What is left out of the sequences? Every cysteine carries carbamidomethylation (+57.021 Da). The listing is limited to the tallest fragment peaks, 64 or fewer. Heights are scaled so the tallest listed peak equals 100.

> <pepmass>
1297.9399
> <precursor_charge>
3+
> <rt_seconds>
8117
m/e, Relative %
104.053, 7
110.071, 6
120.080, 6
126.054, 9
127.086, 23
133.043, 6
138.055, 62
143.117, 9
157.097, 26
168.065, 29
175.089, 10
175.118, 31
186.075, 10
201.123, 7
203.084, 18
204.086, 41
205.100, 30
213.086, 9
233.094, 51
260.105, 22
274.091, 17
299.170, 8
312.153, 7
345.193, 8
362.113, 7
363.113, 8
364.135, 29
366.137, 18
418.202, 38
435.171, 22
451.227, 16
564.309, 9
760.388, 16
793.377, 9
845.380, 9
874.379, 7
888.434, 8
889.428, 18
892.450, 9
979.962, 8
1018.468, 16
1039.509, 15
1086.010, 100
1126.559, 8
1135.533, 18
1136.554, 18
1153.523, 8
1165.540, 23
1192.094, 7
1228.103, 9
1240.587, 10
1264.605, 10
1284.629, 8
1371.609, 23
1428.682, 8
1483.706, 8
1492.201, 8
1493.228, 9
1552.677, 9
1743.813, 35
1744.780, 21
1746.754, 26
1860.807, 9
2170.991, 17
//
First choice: TMMACGGSIQTSVNALVPDVLGHCQVFEETQIGGER
Match confidence: 99%
Molecular formula: C162H263N47O56S4
Monoisotopic mass: 3890.8060 Da
Error: -2.1 ppm
Bond coverage: 19 of 35
Source protein: T-complex protein 1 subunit eta (Cct7, P80313)
Order not shown by the fragments: T1-M2, C5-I9, Q10-V13, N14-A15, P18-D19, V20-L21, C24-Q25, T30-I32, G33-E35
Explained peaks: 1086.01 is y19^2+ | 233.09 is b2 | 418.20 is y4 | 175.12 is y1 | 205.10 is a2 | 364.14 is b3 | 1746.75 is y15 | 1165.54 is y10 | 435.17 is b4 | 889.43 is y8 | 203.08 is int(MA) | 1135.53 is y20^2+ | 2170.99 is y19 | 1018.47 is y9 | 760.39 is y7 | 175.09 is int(MA-CO) | 1264.61 is y11 | 845.38 is y14^2+ | 213.09 is int(PD) | 1552.68 is y13 | 1428.68 is b27-H2O^2+ | 299.17 is int(NAL) | 1126.56 is y20-H2O^2+ | 1483.71 is y27-NH3^2+ | 979.96 is y17^2+ | 1284.63 is y23^2+ | 1492.20 is y27^2+ | 363.11 is int(MAC) | 362.11 is int(CGGS) | 1192.09 is y21^2+ | 104.05 is imm M | 312.15 is int(VPD) | 201.12 is int(SI) | 120.08 is imm F | 133.04 is imm C(cam) | 110.07 is imm H

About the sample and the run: The sample was sourced from Mus musculus. Serial centrifugation of culture supernatant, 100,000 g pellet; NP-40 lysis, DTT/iodoacetamide, two-step trypsin digestion; C18 nanoLC 220 min gradient, Q Exactive data-dependent top15 HCD. Sample conditions: strain: RAW264.7; material: small extracellular vesicles from maturing osteoclasts; treatment: RANKL 100 ng/mL and M-CSF 10 ng/mL; medium: alpha-MEM with 10% FBS; extract: 100,000 g pellet, tryptic digest. The peptides come from proteins digested with trypsin. Instrument: Q Exactive.